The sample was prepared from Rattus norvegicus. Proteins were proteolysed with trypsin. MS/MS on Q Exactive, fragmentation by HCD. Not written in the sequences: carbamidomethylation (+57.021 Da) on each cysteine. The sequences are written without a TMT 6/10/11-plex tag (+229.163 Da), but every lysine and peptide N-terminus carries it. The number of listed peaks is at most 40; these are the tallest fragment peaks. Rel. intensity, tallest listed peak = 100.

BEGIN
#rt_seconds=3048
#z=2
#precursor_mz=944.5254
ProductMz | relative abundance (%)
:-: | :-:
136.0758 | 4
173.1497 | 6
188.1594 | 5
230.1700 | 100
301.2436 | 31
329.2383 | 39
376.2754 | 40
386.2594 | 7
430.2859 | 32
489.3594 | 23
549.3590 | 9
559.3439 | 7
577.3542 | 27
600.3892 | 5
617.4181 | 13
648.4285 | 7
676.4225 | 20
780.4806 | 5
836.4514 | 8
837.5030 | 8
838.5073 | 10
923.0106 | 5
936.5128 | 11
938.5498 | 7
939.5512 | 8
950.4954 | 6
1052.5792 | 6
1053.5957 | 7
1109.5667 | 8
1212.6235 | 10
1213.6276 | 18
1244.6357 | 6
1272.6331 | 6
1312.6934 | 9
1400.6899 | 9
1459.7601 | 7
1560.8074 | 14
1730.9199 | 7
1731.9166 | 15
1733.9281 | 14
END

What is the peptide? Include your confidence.
VTFVCNTGYQLK
Certainty: 99%

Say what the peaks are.
136.0758 immonium Y
230.1700 tag ion
301.2436 a1+
329.2383 b1+
376.2754 y1+
430.2859 b2+
489.3594 y2+
549.3590 a3+
559.3439 b3-H2O+
577.3542 b3+
600.3892 y3-NH3+
617.4181 y3+
648.4285 a4+
676.4225 b4+
780.4806 y4+
836.4514 b5+
837.5030 y5+
938.5498 y6+
939.5512 y6+ isotope
950.4954 b6+
1212.6235 y8+

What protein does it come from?
Complement component receptor 1-like protein (Cr1l, Q63135), residues 318 to 329 (other genes whose proteins hold it: 3).

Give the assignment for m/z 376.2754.
The peak at m/z 376.2754 belongs to y1+, i.e. the last residue (K), charge 1+.

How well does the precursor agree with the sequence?
The m/z calculates to 944.5238, so the error is +1.7 ppm.